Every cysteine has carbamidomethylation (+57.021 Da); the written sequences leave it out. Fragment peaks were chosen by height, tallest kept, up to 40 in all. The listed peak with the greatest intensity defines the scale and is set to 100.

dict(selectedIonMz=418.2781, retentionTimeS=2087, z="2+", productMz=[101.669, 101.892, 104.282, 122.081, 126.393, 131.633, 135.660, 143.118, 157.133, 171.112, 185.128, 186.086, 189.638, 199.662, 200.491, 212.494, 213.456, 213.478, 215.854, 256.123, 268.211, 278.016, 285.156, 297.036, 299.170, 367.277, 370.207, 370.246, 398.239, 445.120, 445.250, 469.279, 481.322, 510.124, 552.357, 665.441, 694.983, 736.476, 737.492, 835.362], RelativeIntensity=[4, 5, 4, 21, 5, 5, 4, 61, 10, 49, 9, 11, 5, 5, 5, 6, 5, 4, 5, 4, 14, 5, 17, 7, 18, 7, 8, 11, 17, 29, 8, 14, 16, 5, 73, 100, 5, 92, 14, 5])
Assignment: VAIANVLK[Label:13C(6)15N(2)] - near certain, 99%
Formula: C32[13C]6H70N8[15N]2O10; Monoisotopic mass: 834.5418 Da; Precursor mass error: -0.2 ppm; Explained intensity: 76%; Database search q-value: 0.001; Organism: Escherichia coli; Observed mass: 834.542 Da; Residues the ladder does not order: L7-K8
Matched peaks: {"a2": 143.118, "AI-CO internal": 157.133, "b2": 171.112, "AI internal": 185.128, "AN internal": 186.086, "y2": 268.211, "ANV internal": 285.156, "IAN internal": 299.170, "y3": 367.277, "AIAN internal": 370.207, "IANV internal": 398.239, "b5": 469.279, "y4": 481.322, "y5": 552.357, "y6": 665.441, "y7": 736.476, "y7 13C": 737.492}

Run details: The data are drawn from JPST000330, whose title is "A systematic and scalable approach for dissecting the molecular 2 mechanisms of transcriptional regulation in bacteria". The sample was sourced from Escherichia coli. Protein cleavage by trypsin. These are HCD spectra acquired on LTQ Orbitrap Elite.